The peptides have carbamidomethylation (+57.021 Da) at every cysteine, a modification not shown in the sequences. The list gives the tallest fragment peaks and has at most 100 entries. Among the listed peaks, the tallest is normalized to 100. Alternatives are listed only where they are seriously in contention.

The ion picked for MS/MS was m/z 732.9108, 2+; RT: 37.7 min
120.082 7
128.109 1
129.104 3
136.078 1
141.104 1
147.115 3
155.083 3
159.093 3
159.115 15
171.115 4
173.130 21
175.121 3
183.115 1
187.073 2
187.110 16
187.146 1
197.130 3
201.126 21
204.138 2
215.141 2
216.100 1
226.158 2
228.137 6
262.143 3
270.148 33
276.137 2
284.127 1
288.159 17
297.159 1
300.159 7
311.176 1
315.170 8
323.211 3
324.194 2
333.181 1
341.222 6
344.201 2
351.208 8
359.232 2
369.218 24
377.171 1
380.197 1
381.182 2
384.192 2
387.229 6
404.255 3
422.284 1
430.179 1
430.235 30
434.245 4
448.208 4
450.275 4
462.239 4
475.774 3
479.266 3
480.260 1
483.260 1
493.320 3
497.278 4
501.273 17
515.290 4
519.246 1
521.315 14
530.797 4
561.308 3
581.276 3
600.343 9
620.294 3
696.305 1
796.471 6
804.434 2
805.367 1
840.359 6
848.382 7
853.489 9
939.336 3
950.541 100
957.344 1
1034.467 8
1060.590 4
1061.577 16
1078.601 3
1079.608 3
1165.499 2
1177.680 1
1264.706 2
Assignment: SLSVQPGPVVAPGEK
Conf.: very strong
Molecular formula: C65H109N17O21; Calculated monoisotopic mass: 1463.7984 Da; Bonds covered: 11 of 14; Protein: Leukocyte immunoglobulin-like receptor subfamily A member 3 (LILRA3, Q8N6C8); Taxon: Homo sapiens; Stretches of unproven order: S1-L2, P8-V9, G13-E14
What each peak is: 129.104 = y1-H2O, 147.115 = y1, 155.083 = internal PG, 159.115 = internal SV-CO, 171.115 = internal VA, 173.130 = a2, 183.115 = b2-H2O, 187.073 = internal GE, 187.110 = internal SV, 197.130 = internal PV, 201.126 = b2, 228.137 = internal VQ, 270.148 = b3-H2O, 284.127 = internal PGE, 288.159 = b3, 315.170 = y3-H2O, 333.181 = y3, 351.208 = internal PGPV, 359.232 = a4, 369.218 = b4-H2O, 380.197 = internal QPGP, 387.229 = b4, 430.235 = y4, 450.275 = internal PGPVV, 475.774 = y10 2+, 483.260 = y5-H2O, 497.278 = b5-H2O, 501.273 = y5, 515.290 = b5, 521.315 = internal PGPVVA, 530.797 = y11-H2O 2+, 600.343 = y6, 796.471 = y8, 853.489 = y9, 950.541 = y10, 1060.590 = y11-H2O, 1061.577 = y11-NH3, 1078.601 = y11, 1079.608 = y11 13C, 1177.680 = y12, 1264.706 = y13

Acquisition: Species: Homo sapiens. MS/MS fragmentation: HCD.